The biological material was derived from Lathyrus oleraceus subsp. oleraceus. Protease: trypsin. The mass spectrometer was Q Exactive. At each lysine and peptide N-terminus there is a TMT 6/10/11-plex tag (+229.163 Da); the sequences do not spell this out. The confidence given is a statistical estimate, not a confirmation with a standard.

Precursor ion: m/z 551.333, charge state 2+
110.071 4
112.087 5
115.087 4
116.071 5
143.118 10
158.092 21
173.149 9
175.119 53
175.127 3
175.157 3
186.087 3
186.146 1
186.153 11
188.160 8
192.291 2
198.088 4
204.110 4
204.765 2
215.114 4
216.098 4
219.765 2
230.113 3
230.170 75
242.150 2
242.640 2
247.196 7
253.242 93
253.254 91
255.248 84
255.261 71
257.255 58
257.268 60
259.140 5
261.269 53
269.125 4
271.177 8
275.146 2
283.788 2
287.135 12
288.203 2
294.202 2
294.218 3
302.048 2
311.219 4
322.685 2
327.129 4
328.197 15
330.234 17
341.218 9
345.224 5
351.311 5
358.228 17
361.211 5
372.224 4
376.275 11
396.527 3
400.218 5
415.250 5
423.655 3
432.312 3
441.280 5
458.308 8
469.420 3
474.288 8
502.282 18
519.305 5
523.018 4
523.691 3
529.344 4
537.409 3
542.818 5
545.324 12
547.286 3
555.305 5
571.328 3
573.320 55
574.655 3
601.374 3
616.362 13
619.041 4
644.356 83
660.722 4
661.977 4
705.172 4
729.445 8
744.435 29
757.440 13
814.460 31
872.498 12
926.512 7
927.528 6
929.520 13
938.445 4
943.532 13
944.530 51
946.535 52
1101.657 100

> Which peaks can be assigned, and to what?
m/z 1101.657: prec
m/z 644.356: b5
m/z 230.170: whole tag
m/z 573.320: b4
m/z 175.119: y1
m/z 814.460: b7
m/z 744.435: y8
m/z 158.092: y1-NH3
m/z 502.282: b3
m/z 330.234: a1
m/z 358.228: b1
m/z 328.197: y3-NH3
m/z 616.362: a5
m/z 757.440: b6
m/z 287.135: int. GSAA
m/z 545.324: a4
m/z 474.288: a3
m/z 729.445: a6
m/z 458.308: y4
m/z 271.177: y2-NH3
m/z 345.224: y3
m/z 542.818: prec-NH3^2
m/z 441.280: y4-NH3
m/z 112.087: R-NH3 immonium
m/z 415.250: b2
m/z 555.305: b4-H2O
m/z 198.088: int. GSA-H2O
m/z 529.344: y5
m/z 216.098: int. GSA
m/z 230.113: int. SAA
m/z 288.203: y2
m/z 242.150: int. AIG

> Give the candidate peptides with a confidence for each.
QGSAAIGLR - 0.99

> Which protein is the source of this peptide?
Proteasome subunit alpha type-6 (KIW84_060180, A0A9D4W288, Pisum sativum), residues 61 to 69.

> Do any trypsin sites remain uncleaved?
No site was missed.

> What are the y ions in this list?
y1, y2, y3, y4, y5 and y8.

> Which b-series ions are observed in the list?
b1, b2, b3, b4, b5, b6 and b7.